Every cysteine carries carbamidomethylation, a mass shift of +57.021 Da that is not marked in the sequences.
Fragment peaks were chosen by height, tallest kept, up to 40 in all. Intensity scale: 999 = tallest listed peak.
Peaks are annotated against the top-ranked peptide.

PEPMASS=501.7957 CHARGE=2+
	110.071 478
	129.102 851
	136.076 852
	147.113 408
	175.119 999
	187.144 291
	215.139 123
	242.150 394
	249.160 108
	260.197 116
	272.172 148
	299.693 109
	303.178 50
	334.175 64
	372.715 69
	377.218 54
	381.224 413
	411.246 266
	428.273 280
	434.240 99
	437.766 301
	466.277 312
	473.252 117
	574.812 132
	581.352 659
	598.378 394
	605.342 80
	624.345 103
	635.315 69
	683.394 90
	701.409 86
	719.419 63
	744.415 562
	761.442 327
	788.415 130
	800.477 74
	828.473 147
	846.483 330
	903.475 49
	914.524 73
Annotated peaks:
175.119	y1 +R
428.273	y3 +PR
598.378	y5 +GL
299.693	y5++
761.442	y6 +Y
381.224	y6++
437.766	y7++ +L
466.277	y8++ +G
242.150	b3 +AGL
828.473	b8
411.246	y3-NH3
581.352	y5-NH3
744.415	y6-NH3
372.715	y6-NH3++
914.524	y8-NH3
800.477	a8
334.175	GLY internal
136.076	imm. Y
Top hit: AGLYGLPRR
Certainty: 99%
Theoretical neutral mass: 1001.5770 Da | Source protein: Fatty acid synthase (FASN, P49327) | Residues: 42-50 | Protein's organism: Homo sapiens | Residues whose order the peaks leave open: G5-L6, P7-R8

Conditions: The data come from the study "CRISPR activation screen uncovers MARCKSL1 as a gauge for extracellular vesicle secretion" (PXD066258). Organism of origin: Homo sapiens. Proteins were subjected to digestion with trypsin. Fragmentation technique: HCD.